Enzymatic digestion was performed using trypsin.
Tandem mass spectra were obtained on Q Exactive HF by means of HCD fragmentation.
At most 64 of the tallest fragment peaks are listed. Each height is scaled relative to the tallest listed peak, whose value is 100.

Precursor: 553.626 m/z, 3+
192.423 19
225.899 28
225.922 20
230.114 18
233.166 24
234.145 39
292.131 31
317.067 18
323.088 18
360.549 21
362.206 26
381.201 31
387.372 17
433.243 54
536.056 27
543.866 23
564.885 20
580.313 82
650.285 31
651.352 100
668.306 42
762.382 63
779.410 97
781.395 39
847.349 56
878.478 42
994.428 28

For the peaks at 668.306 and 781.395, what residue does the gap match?
The distance between the peaks is 113.089, which fits the residue mass of leucine or isoleucine (L/I), 113.084.

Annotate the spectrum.
y2 +SK	234.15
y3 +Q	362.21
y4 +A	433.24
y5 +F	580.31
y6 +A	651.35
y7 +Q	779.41
y8 +V	878.48
b3 +AAS	230.11
b6 +FYQ	668.31
b7 +I	781.40
y7-17	762.38
y7-18^2	381.20
int YQ	292.13

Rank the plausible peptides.
AASFYQIVQAFAQSK - 99%

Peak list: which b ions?
b3, b6 and b7.

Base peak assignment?
Ion y6 is the peak at m/z 651.352: the last 6 residues (AFAQSK), charge 1+.

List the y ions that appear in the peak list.
y2, y3, y4, y5, y6, y7 and y8.